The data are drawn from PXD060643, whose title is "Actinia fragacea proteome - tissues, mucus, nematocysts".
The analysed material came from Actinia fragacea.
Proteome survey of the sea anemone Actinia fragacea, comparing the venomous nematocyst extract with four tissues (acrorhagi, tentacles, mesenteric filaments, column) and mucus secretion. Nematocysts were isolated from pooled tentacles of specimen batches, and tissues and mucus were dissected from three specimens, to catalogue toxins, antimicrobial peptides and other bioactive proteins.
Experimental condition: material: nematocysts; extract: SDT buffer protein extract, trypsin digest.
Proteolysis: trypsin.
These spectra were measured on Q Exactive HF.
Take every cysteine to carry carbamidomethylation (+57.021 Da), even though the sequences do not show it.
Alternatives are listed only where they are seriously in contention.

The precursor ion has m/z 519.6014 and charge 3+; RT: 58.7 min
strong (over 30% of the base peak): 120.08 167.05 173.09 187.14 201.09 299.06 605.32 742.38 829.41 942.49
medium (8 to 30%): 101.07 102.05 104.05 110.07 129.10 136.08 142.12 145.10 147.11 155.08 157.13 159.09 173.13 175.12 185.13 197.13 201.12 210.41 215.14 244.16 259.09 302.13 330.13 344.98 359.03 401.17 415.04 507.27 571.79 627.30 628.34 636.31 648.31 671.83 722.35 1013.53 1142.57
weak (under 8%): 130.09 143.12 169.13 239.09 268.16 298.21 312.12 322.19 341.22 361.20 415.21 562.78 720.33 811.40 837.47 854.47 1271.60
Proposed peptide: ITAEEALSHPWFR
How sure: high
Mass error: +2.6 ppm | Explained intensity: 70% | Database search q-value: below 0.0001 | Precursor neutral mass: 1555.782 Da | Residues the ladder does not order: P10-W11
Peaks accounted for: 175.12 is y1 +R; 322.19 is y2 +F; 605.32 is y4 +PW; 742.38 is y5 +H; 829.41 is y6 +S; 415.21 is y6++; 942.49 is y7 +L; 1013.53 is y8 +A; 507.27 is y8++; 1142.57 is y9 +E; 571.79 is y9++; 1271.60 is y10 +E; 636.31 is y10++; 671.83 is y11++ +A; 722.35 is y12++ +T; 215.14 is b2 +IT; 811.40 is y6-H2O; 562.78 is y9-H2O++; 627.30 is y10-H2O++; 197.13 is b2-H2O; 268.16 is b3-H2O; 187.14 is a2; 145.10 is int TA-CO; 155.08 is int TA-H2O; 157.13 is int AL-CO; 173.09 is int TA; 173.13 is int LS-CO; 185.13 is int AL; 201.09 is int AE; 201.12 is int LS; 259.09 is int EE; 302.13 is int TAE; 312.12 is int AEE-H2O; 330.13 is int AEE; 401.17 is int AEEA; 102.05 is immonium E; 110.07 is immonium H; 120.08 is immonium F; 159.09 is immonium W